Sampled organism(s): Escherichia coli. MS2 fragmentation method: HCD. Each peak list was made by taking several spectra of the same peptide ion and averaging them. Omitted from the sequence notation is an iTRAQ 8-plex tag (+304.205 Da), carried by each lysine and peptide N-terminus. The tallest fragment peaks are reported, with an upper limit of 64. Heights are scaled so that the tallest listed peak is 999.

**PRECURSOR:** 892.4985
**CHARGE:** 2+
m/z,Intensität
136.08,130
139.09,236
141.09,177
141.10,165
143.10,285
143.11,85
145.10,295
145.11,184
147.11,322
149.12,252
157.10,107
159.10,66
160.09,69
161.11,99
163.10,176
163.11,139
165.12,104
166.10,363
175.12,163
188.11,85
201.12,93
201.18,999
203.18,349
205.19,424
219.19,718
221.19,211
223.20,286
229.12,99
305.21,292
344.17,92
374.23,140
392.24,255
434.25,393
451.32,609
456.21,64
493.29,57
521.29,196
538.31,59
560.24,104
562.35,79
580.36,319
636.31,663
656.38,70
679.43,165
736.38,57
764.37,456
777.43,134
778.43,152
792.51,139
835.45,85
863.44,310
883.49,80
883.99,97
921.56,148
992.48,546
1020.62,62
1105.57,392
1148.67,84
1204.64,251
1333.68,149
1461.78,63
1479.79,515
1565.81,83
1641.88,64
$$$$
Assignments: [(451.32, "y1+ +K"), (580.36, "y2+ +E"), (679.43, "y3+ +V"), (792.51, "y4+ +L"), (921.56, "y5+ +E"), (1020.62, "y6+ +V"), (1148.67, "y7+ +Q"), (392.24, "b1+ +S"), (521.29, "b2+ +E"), (636.31, "b3+ +D"), (764.37, "b4+ +Q"), (863.44, "b5+ +V"), (992.48, "b6+ +E"), (1105.57, "b7+ +L"), (1204.64, "b8+ +V"), (1333.68, "b9+ +E"), (562.35, "y2-H2O+"), (493.29, "a2+"), (736.38, "a4+"), (835.45, "a5+"), (883.49, "parent-H2O++"), (883.99, "parent-NH3++"), (305.21, "cleaved tag")]
Sequence: SEDQVELVEK
Match probability: 99%
Modifications: only the fixed ones
Formula: C63[13C]14H130N18[15N]2O27
Monoisotopic mass: 1782.9825 Da
Matched intensity: 39%
Organism: Escherichia coli
Residues the ladder does not order: none